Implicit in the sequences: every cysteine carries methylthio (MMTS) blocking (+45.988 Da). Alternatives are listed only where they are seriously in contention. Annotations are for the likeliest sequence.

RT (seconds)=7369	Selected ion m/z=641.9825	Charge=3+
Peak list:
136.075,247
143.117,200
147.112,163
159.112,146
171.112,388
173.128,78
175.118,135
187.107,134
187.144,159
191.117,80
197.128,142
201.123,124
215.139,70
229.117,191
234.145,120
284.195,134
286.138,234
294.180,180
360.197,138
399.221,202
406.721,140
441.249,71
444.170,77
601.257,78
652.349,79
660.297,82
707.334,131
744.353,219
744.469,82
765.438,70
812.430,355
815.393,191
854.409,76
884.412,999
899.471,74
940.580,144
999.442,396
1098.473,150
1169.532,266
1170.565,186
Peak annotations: 175.118 = y1 +R, 360.197 = y3 +GQ, 812.430 = y7, 406.721 = y7^2+, 899.471 = y8 +S, 191.117 = a2
Putative IDs:
- AFPPSSGSFFSPNLQGQR (uncertain, 60%)
Precursor neutral mass: 1922.926 Da

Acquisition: Organism(s): Saccharomyces cerevisiae. Yeast grown in YPD to mid-log phase and lysed by cryogrinding with NEM. Lysate was native or urea-denatured, then pulled down with OtUBD or control resin and eluted with glycine pH 2.5. Proteins were MMTS-alkylated, trypsin-digested and analysed by LC-MS/MS on a Q Exactive. Protein digestion was performed with trypsin. Spectra were acquired on Q Exactive.